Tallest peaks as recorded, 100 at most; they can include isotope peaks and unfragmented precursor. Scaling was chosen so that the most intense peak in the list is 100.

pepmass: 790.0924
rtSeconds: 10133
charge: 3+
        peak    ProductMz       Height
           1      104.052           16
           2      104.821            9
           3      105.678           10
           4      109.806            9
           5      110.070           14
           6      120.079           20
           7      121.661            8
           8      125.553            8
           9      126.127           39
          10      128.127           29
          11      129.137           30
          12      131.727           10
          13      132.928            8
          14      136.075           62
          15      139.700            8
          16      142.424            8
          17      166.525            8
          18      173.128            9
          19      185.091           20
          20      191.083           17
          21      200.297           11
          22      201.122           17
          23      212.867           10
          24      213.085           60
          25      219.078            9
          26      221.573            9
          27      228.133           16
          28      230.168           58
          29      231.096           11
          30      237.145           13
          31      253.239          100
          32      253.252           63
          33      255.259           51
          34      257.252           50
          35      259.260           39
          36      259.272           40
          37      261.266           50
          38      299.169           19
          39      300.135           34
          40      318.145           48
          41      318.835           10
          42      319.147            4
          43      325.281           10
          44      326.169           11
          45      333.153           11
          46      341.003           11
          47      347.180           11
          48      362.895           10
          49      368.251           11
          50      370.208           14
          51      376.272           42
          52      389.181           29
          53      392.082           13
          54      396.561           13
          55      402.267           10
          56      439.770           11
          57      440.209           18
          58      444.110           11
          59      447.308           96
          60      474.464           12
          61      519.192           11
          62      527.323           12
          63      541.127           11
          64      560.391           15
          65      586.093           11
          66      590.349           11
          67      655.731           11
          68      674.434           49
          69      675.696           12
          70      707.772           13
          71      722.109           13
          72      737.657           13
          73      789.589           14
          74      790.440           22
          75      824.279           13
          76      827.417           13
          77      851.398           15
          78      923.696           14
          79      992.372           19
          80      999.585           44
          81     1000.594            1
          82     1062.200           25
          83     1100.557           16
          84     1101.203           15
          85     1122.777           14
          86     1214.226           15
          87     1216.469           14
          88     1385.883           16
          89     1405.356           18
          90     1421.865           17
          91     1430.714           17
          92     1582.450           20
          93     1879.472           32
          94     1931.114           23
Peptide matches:
- MSVAINAFTVTAYPDINIAK[TMT6plex] | good, 90%
Mods: a TMT 6/10/11-plex tag on K20 | Molecular formula: C105[13C]4H175N24[15N]O31S | Calculated mass: 2367.2711 Da | Precursor error: -6.6 ppm | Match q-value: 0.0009 | Protein's organism: Mytilus galloprovincialis
Fragment ions:
imm(M)	104.052
imm(F)	120.079
tag reporter	126.127
tag reporter	128.127
tag reporter	129.137
imm(Y)	136.075
a2	191.083
b2	219.078
tag ion	230.168
internal-AIN	299.169
b3-H2O	300.135
b3	318.145
b3 iso1	319.147
internal-PDI	326.169
internal-NAF	333.153
y1	376.272
b4	389.181
internal-PDIN	440.209
y2	447.308
y3	560.391
y4	674.434
y7	999.585
y7 iso1	1000.594

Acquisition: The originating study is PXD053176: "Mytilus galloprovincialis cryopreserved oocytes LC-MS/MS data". Source organism: Mytilus galloprovincialis. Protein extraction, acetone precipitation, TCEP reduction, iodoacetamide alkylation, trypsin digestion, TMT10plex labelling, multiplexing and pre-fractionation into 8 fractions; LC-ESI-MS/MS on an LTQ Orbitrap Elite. Conditions of this sample: material: oocytes; multiplexed conditions: seawater control, DMSO 1.5 M, ethylene glycol 1.5 M, each cryoprotectant with flash freezing or monitored slow freezing; fraction: 7. The protease here was trypsin. Instrument for these spectra: LTQ Orbitrap Elite.